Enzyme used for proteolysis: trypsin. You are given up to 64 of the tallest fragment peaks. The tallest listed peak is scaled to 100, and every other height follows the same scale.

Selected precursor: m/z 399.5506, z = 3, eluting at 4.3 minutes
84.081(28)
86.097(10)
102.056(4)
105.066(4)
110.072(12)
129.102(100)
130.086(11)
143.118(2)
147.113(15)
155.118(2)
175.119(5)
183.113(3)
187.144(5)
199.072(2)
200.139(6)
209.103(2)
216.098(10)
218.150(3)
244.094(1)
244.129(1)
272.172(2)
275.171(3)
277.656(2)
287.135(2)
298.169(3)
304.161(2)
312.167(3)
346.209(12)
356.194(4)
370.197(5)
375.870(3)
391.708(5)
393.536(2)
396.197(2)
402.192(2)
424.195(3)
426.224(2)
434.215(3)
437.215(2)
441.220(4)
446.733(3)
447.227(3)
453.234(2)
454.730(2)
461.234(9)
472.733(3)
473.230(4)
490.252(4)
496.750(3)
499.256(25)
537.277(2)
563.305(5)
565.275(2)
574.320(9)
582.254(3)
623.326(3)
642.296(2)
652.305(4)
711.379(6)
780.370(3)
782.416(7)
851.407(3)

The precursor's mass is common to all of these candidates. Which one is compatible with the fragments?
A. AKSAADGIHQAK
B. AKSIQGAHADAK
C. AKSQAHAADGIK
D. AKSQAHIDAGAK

Answer D: AKSQAHIDAGAK.

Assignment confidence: high, 99%
Assignments: 147.11 y(1), 218.15 y(2), 275.17 y(3), 346.21 y(4), 461.23 y(5), 574.32 y(6), 711.38 y(7), 356.19 y(7)^2+, 782.42 y(8), 391.71 y(8)^2+, 304.16 y(9)^3+, 499.26 y(10)^2+, 563.31 y(11)^2+, 375.87 y(11)^3+, 200.14 b(2), 623.33 b(6), 312.17 b(6)^2+, 426.22 b(8)^2+, 490.25 b(10)^2+, 129.10 y(1)-18, 130.09 y(1)-17, 446.73 y(9)-18^2+, 447.23 y(9)-17^2+, 183.11 b(2)-17, 209.10 internal AH, 216.10 internal SQ, 244.09 internal DAG, 287.14 internal SQA, 424.20 internal SQAH, 437.22 internal AHID, 84.08 imm. K-17, 86.10 imm. L/I, 110.07 imm. H